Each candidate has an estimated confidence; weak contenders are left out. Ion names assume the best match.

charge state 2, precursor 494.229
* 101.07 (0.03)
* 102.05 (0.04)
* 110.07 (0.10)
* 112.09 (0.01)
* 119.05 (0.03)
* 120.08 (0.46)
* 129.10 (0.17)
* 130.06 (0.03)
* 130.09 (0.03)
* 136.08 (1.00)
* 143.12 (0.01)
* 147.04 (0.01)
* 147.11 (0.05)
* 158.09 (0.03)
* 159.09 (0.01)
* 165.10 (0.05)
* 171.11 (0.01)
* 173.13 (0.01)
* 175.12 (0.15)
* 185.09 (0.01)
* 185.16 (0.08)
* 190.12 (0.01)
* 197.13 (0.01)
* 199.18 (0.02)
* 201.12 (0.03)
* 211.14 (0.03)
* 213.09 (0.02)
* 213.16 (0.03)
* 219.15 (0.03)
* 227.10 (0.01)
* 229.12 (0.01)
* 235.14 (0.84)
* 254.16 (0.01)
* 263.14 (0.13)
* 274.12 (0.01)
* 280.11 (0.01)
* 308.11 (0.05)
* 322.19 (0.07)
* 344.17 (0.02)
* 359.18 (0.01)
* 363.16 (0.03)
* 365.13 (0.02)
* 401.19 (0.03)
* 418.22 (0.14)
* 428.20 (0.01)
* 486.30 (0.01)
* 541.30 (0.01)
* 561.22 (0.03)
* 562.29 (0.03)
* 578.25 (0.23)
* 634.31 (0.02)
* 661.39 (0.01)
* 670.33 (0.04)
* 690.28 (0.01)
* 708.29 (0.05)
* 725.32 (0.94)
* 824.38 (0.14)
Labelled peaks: {"Y immonium": 136.08, "y5+": 725.32, "a2+": 235.14, "F immonium": 120.08, "y4+": 578.25, "y1+": 175.12, "y6+": 824.38, "y3+": 418.22, "b2+": 263.14, "internal FC(+57.02)": 308.11, "y5-NH3+": 708.29, "y1-NH3+": 158.09, "y4-NH3+": 561.22, "y5++": 363.16, "y3-NH3+": 401.19, "internal FC(+57.02)G": 365.13, "y2-NH3+": 344.17, "R-NH3 immonium": 112.09, "W immonium": 159.09, "internal FC(+57.02)-CO": 280.11}
Candidates:
#1 YVFC(+57.02)GWR: 99%
Molecular formula: C47H62N12O10S
Protein match: Disintegrin and metalloproteinase domain-containing protein 32 (ADAM32, Q8TC27)
Residues whose order the peaks leave open: G5-W6

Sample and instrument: Biological source: Homo sapiens. The sample: material: ejaculated spermatozoa. Protein digestion was performed with trypsin. The fragments were produced by HCD.